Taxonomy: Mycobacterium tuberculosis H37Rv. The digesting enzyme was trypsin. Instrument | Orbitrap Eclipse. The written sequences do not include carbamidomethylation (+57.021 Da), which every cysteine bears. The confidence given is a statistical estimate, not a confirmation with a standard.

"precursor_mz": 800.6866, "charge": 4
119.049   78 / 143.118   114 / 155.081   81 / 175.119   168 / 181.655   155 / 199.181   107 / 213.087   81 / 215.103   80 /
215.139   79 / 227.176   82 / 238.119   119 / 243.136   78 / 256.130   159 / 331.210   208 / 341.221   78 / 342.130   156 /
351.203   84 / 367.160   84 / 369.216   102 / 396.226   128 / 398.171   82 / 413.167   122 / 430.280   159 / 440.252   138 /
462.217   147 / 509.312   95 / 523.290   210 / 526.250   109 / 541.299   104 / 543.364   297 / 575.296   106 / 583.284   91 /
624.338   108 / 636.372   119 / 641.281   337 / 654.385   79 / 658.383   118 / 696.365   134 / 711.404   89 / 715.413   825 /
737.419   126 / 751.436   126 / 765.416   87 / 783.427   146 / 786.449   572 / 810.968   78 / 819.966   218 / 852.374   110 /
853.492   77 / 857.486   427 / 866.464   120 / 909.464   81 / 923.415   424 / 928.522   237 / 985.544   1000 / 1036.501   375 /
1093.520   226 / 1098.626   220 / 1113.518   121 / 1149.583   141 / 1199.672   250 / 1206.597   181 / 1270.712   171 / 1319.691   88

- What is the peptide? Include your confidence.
  1. GIPDEAIDPGGALLLEPGTLATLGAAAGDLVGVR - 99%

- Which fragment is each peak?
  985.544 y11, 715.413 y7, 786.449 y8, 857.486 y9, 641.281 internal-PDEAID, 543.364 y5, 1199.672 y13, 928.522 y10, 1093.520 b12, 1098.626 y12, 819.966 y18++, 331.210 y3, 1206.597 b13, 1270.712 y14, 175.119 y1, 430.280 y4, 256.130 internal-PGT, 342.130 internal-PDE, 440.252 internal-PGTLA, 696.365 b7, 396.226 internal-PGGAL, 413.167 internal-PDEA, 238.119 internal-PGT-H2O, 658.383 y6, 143.118 a2, 526.250 internal-PDEAI, 199.181 internal-LL-CO, 541.299 y12-NH3++, 369.216 internal-PGTL, 509.312 internal-PGGALL, 1319.691 b14, 227.176 internal-LL, 155.081 internal-PG, 213.087 internal-PD, 215.139 internal-TL, 243.136 internal-LE, 810.968 y18-H2O++

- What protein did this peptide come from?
  Uncharacterized protein (Rv0613c, I6Y897), residues 130 to 163.

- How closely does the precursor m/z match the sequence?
  Using the theoretical m/z of 800.6857, one obtains an error of +1.2 ppm.

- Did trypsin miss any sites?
  None present.